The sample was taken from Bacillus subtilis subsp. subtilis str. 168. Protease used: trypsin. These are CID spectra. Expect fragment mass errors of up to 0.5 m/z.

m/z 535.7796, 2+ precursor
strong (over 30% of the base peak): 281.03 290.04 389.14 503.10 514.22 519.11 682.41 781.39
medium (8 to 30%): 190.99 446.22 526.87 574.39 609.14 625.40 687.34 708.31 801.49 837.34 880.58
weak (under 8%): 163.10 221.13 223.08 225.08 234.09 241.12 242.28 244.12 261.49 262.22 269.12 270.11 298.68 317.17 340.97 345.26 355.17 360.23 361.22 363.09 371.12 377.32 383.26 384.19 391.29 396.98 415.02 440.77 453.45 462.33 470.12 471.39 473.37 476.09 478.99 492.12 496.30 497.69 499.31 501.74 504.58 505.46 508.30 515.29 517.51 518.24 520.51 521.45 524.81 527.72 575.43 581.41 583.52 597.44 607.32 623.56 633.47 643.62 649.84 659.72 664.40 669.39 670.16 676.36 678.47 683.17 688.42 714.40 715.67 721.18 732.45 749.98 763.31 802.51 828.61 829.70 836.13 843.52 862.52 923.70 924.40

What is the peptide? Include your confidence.
(+43.01)-FVVGYVESK (prob. 90%)

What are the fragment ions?
682.41 [y6] | 781.39 [y7] | 290.04 [b2] | 389.14 [b3] | 526.87 [prec-18^2+] | 625.40 [y5] | 190.99 [b1] | 446.22 [b4] | 708.31 [b6] | 880.58 [y8] | 609.14 [b5] | 837.34 [b7] | 363.09 [y3] | 462.33 [y4] | 163.10 [a1] | 924.40 [b8] | 763.31 [y7-18] | 234.09 [y2]

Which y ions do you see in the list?
y2, y3, y4, y5, y6, y7 and y8.

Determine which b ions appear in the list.
b1, b2, b3, b4, b5, b6, b7 and b8.